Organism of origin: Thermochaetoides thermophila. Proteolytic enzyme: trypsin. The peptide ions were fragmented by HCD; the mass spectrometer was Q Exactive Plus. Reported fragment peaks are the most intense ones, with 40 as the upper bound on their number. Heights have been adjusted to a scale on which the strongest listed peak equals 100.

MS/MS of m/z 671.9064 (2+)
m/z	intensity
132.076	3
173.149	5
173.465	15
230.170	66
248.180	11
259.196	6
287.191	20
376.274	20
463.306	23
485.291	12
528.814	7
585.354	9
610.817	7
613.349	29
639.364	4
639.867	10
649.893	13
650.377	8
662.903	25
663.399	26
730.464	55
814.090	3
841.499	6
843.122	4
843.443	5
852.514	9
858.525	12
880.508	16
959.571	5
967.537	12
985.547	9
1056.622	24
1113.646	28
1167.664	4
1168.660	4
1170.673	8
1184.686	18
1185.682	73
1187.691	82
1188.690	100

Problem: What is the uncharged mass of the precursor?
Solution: 1341.798 Da [(m/z − 1.00728) × 2].

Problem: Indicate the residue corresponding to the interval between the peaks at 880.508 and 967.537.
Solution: The interval measures 87.029 and matches serine (S), residue mass 87.032.

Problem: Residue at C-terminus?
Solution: Lysine, i.e. K.

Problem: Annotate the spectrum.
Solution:
376.274  y1
463.306  y2
730.464  y5
858.525  y6
959.571  y7
1056.622  y8
528.814  y8(2+)
287.191  b1
485.291  b3
613.349  b4
880.508  b7
967.537  b8
841.499  y6-17
259.196  a1
585.354  a4
852.514  a7
662.903  parent-18(2+)
663.399  parent-17(2+)
230.170  whole tag

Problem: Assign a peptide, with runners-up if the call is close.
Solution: [+229.1629]-GPTQGPISK[+229.1629] (0.99)

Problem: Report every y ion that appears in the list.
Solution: y1, y2, y5, y6, y7 and y8.